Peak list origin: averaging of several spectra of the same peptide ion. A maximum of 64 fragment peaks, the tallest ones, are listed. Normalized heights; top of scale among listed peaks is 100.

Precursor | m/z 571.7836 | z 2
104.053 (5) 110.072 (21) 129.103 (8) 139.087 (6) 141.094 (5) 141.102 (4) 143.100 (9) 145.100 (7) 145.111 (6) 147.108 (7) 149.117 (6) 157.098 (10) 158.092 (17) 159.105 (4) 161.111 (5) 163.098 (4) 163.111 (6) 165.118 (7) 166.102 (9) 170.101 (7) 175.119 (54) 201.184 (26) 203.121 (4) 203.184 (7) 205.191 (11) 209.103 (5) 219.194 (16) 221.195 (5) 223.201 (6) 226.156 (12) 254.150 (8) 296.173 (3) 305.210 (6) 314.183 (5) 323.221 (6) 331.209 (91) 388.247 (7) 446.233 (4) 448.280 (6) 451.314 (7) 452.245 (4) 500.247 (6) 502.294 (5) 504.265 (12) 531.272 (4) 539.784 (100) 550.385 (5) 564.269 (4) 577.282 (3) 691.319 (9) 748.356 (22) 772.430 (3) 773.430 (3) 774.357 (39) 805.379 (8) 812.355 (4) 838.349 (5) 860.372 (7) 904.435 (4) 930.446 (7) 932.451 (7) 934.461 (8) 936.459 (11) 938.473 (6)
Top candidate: [+304.2054]-M[+15.9949]NMDGVR
Probability correct: 0.99
Formula: C38[13C]7H79N14[15N]O15S2
Monoisotopic mass: 1141.5527 Da
Explained intensity: 46%
Bond coverage: 5 of 6
Protein: Pyruvate dehydrogenase E1 component (aceE, P0AFG8)
Protein positions: 413-419
Species: Escherichia coli
Annotated peaks:
- 539.784: prec-CH4SO^2
- 331.209: y3
- 175.119: y1
- 748.356: b4-CH4SO
- 158.092: y1-NH3
- 691.319: y6
- 805.379: b5-CH4SO
- 305.210: whole tag
- 502.294: b2-CH4SO
- 314.183: y3-NH3
- 104.053: imm(M)
- 446.233: y4
- 452.245: b1
- 812.355: b4
- 577.282: y5

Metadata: Sampled organism(s): Escherichia coli. Fragmentation mode: HCD.